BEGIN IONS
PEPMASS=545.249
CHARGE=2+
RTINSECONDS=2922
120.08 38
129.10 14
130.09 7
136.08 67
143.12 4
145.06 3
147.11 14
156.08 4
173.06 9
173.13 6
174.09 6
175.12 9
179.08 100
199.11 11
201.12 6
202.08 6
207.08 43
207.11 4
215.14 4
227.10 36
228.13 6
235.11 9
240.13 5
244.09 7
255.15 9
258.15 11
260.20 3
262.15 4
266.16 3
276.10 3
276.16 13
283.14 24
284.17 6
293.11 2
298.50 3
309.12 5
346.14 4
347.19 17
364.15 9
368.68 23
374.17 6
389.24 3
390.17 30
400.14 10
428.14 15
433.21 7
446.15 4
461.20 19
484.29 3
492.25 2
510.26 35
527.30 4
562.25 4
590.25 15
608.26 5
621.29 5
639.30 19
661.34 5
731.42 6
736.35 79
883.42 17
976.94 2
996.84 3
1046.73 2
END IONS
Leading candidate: (+43.01)-YFPEYAEK
Probability: 0.99
Chemical formula: C52H68N10O16; Theoretical neutral mass: 1088.4815 Da; Share of listed intensity explained: 76%; Observed mass: 1088.483 Da; Order not fixed by the main ion series: none
Fragment assignments:
| m/z | ion |
|---|---|
| 120.08 | Imm-F |
| 129.10 | y1-H2O |
| 130.09 | y1-NH3 |
| 136.08 | Imm-Y |
| 147.11 | y1 |
| 179.08 | a1 |
| 199.11 | internal PE-CO |
| 207.08 | b1 |
| 207.11 | internal YA-CO |
| 227.10 | internal PE |
| 235.11 | internal YA |
| 258.15 | y2-H2O |
| 276.16 | y2 |
| 293.11 | internal EY |
| 346.14 | internal EYA-H2O |
| 347.19 | y3 |
| 364.15 | internal EYA |
| 368.68 | y6²⁺ |
| 374.17 | internal FPE |
| 390.17 | internal PEY |
| 433.21 | y7-H2O²⁺ |
| 461.20 | internal PEYA |
| 492.25 | y4-H2O |
| 510.26 | y4 |
| 590.25 | internal PEYAE |
| 621.29 | y5-H2O |
| 639.30 | y5 |
| 736.35 | y6 |
| 883.42 | y7 |

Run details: The origin of the sample is Homo sapiens. The sample: clinical group: histologically normal; time: adult; material: monocytes; extract: basic reversed-phase peptide fractionation; method: basic reversed-phase fractionation, LTQ Orbitrap Elite; fraction: 21. Proteins were proteolysed with trypsin. Note that fragmentation was by HCD.